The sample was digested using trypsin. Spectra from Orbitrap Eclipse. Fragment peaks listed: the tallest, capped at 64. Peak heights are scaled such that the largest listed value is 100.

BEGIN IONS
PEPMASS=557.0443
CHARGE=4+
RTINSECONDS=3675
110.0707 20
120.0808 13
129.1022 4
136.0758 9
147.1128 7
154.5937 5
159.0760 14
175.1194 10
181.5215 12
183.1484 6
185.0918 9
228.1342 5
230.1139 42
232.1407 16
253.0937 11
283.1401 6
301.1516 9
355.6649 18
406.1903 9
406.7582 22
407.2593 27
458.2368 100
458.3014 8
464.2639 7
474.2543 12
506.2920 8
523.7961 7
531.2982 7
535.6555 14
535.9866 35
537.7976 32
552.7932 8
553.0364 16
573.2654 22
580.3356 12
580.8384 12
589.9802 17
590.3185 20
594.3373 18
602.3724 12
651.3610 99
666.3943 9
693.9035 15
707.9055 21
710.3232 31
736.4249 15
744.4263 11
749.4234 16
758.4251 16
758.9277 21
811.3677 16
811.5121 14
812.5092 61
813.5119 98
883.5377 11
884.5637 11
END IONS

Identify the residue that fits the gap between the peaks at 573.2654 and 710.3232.
The match is histidine (H): gap 137.0578, residue mass 137.0589.

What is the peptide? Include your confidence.
SRRPPSVFFINITHDPEGR
Match confidence: high

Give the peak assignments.
y4 at 458.2368, b11²⁺ at 651.3610, b9²⁺ at 537.7976, y6 at 710.3232, y5 at 573.2654, b12²⁺ at 707.9055, b13²⁺+i at 758.9277, b15³⁺+i at 590.3185, Imm-H at 110.0707, y6²⁺ at 355.6649, b15³⁺ at 589.9802, y7 at 811.3677, y2 at 232.1407, b13-H2O²⁺ at 749.4234, b13²⁺ at 758.4251, Imm-F at 120.0808, int. HD at 253.0937, y1 at 175.1194, y7²⁺ at 406.1903, int. PS at 185.0918, precursor-NH3⁴⁺ at 552.7932, b8²⁺ at 464.2639, int. IN at 228.1342

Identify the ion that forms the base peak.
At m/z 458.2368: y4, corresponding to the last 4 residues (PEGR), charge 1+.

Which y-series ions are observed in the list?
y1, y2, y4, y5, y6 and y7.

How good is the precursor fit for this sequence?
By calculation the m/z is 557.0448, which means an error of -0.9 ppm.